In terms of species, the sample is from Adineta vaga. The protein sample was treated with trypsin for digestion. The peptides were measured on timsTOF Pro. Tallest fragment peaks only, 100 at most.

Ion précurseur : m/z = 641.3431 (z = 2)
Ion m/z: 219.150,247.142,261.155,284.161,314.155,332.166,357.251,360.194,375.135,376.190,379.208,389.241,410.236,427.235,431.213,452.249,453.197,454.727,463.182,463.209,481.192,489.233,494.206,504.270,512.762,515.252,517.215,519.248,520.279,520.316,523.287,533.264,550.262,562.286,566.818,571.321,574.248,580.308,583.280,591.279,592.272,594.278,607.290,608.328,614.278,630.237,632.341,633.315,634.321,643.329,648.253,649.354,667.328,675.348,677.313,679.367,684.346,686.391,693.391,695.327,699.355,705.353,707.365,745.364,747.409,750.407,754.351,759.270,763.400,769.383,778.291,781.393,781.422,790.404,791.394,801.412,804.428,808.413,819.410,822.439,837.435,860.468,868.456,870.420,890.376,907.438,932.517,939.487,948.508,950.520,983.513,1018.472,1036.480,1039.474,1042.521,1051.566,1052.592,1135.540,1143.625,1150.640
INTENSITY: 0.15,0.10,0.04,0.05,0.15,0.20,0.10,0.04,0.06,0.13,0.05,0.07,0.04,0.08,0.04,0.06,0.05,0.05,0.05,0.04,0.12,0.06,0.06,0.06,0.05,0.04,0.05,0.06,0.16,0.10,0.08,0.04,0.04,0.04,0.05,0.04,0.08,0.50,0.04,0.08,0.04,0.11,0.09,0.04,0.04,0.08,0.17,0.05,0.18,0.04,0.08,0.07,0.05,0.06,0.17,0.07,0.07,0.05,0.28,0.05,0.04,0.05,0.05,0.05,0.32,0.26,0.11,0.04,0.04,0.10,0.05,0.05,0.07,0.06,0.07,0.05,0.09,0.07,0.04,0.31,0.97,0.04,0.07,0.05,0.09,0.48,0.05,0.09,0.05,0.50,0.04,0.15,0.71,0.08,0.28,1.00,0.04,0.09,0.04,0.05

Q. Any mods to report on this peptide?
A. No reportable modification.

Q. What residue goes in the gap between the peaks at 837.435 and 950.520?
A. Observed difference: 113.085. Matching residue: leucine or isoleucine (L/I). Residue mass: 113.084.

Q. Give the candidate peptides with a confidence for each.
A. MVTLSTEYLPK
Certainty: very strong

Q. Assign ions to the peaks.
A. 357.251 y3 | 520.316 y4 | 649.354 y5 | 750.407 y6 | 837.435 y7 | 950.520 y8 | 1051.566 y9 | 1150.640 y10 | 332.166 b3 | 932.517 y8-H2O | 566.818 y10-H2O++ | 314.155 b3-H2O | 427.235 b4-H2O | 907.438 b8-H2O | 632.341 parent-H2O++ | 431.213 int LSTE | 481.192 int STEY

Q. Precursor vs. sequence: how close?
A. Since the calculated m/z is 641.3416, the error works out to +2.4 ppm.

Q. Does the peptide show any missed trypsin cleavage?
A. No, none.

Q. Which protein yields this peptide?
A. tRNA-guanine(15) transglycosylase-like domain-containing protein (XAT740_LOCUS19412, A0A814QLY5, Adineta ricciae), residues 105 to 115 (not unique: other genes encoding it, 3).

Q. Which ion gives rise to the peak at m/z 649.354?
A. The ion y5 gives the peak at m/z 649.354; it corresponds to the last 5 residues (EYLPK), charge 1+.